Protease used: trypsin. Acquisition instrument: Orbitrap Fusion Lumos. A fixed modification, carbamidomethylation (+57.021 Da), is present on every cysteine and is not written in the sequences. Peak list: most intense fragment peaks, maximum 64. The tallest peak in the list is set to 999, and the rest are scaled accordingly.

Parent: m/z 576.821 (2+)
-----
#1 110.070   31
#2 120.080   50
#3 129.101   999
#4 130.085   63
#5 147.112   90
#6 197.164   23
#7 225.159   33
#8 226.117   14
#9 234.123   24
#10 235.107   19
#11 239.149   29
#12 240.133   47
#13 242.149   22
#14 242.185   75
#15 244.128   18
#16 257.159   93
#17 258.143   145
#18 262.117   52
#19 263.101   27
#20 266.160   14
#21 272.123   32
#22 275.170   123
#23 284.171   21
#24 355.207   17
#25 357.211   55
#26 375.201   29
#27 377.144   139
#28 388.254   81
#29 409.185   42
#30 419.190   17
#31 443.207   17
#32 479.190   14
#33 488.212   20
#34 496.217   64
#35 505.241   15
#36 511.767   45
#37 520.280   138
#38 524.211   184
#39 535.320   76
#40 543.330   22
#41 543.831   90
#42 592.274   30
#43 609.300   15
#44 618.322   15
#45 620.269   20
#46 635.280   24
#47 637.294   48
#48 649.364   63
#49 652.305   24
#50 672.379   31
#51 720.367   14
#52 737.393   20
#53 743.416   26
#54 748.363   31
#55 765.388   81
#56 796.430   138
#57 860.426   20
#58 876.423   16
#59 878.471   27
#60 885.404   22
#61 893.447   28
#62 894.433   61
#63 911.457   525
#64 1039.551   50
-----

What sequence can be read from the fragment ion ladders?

The precursor, m/z 576.821 with charge state 2+, has neutral mass 1151.627 Da.

y series read C-terminus first; origin at water plus a proton (19.018):
y1 147.112: +128.094 = K
y2 275.170: +128.058 = Q
y3 388.254: +113.084 = L/I
y4 535.320: +147.066 = F
y5 649.364: +114.044 = N
y6 796.430: +147.066 = F
y7 911.457: +115.027 = D
y8 1039.551: +128.094 = K
MH+ minus the last y ion: 113.08 = L/I

b-ion ladder, read starting at the N-terminus, from a single proton (1.007):
b2 242.185: +241.178 = a gap consistent with K + L/I
b3 357.211: +115.026 = D
b5 618.322: +261.111 = a gap consistent with F + N
b6 765.388: +147.066 = F
b7 878.471: +113.083 = L/I
How far from the last b ion to MH+ minus water? 256.15 = a gap consistent with K + Q

So the match is LKDFNFIQK, and its mass works out to 1151.634 Da. The steps do not tell L from I, so the letters chosen there are not shown by the ladders.

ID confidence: very high, 99%
Annotation:
y1	147.112
y2	275.170
y3	388.254
y4	535.320
y5	649.364
y6	796.430
y7	911.457
y8	1039.551
y8^2	520.280
b2	242.185
b3	357.211
b5	618.322
b6	765.388
b7	878.471
y1-H2O	129.101
y1-NH3	130.085
y2-H2O	257.159
y2-NH3	258.143
y7-H2O	893.447
y7-NH3	894.433
y8-NH3^2	511.767
b2-NH3	225.159
b4-NH3^2	244.128
b6-NH3	748.363
a6	737.393
int. FN-CO	234.123
int. DF-CO	235.107
int. IQ	242.149
int. FN	262.117
int. DF	263.101
int. NFI	375.201
int. DFN	377.144
int. FNF	409.185
int. KDFN	505.241
int. DFNF	524.211
imm. F	120.080
Further peaks fit a co-eluting peptide: VKEHFEDVAGFLAHK (3+), giving y2 284.171, y3 355.207, y6 672.379, y7 743.416, b7 885.404